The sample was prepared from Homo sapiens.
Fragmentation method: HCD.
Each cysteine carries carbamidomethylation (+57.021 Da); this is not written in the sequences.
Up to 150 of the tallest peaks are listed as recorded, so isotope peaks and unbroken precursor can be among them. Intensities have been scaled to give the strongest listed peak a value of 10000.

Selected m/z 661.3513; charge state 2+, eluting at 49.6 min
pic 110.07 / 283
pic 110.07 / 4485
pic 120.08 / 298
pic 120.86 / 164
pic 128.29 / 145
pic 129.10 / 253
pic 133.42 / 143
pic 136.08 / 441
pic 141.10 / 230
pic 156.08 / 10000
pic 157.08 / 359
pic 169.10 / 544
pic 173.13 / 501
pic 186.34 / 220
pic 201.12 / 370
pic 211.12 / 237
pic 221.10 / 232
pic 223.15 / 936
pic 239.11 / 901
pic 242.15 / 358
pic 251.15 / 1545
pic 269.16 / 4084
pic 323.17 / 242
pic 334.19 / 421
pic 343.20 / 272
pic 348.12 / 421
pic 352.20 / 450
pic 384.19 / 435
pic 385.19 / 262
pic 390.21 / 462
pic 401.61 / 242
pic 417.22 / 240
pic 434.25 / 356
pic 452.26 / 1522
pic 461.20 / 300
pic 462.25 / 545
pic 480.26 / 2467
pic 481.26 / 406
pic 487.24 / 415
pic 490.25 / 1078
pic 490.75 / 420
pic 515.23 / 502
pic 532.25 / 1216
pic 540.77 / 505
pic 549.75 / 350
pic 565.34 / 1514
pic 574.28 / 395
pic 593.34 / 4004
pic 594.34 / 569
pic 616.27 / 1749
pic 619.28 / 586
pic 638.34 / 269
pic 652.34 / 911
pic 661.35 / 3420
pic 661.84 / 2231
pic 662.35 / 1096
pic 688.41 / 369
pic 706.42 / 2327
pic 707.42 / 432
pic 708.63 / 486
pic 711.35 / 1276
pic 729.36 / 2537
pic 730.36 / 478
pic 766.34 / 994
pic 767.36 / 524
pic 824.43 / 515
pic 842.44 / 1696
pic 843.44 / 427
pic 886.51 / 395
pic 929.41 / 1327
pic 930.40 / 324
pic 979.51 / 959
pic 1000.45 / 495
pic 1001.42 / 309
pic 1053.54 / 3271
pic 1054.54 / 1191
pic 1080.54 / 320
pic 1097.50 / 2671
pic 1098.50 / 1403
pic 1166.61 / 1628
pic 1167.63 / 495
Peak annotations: 110.07 Imm-H, 156.08 y1, 157.08 y1 iso1, 211.12 internal-TH-28, 221.10 internal-TH-18, 239.11 internal-TH, 242.15 b3, 251.15 y2-18, 269.16 y2, 334.19 internal-LTH-18, 343.20 b4, 348.12 internal-TMD, 352.20 internal-LTH, 384.19 y3, 452.26 a5, 461.20 internal-ITMD, 462.25 b5-18, 480.26 b5, 481.26 b5 iso1, 490.25 y8^2+, 490.75 y8^2+ iso1, 515.23 y4, 540.77 y9^2+, 565.34 a6, 593.34 b6, 594.34 b6 iso1, 616.27 y5, 652.34 precursor-18^2+, 661.35 precursor^2+, 688.41 b7-18, 706.42 b7, 707.42 b7 iso1, 711.35 y6-18, 729.36 y6, 730.36 y6 iso1, 824.43 y7-18, 842.44 y7, 843.44 y7 iso1, 979.51 y8, 1053.54 b10, 1054.54 b10 iso1, 1080.54 y9, 1166.61 b11
Best hit: AGLTHLITMDLH 0.50; else AGLTHIITMDLH 0.50
Neutral mass: 1320.688 Da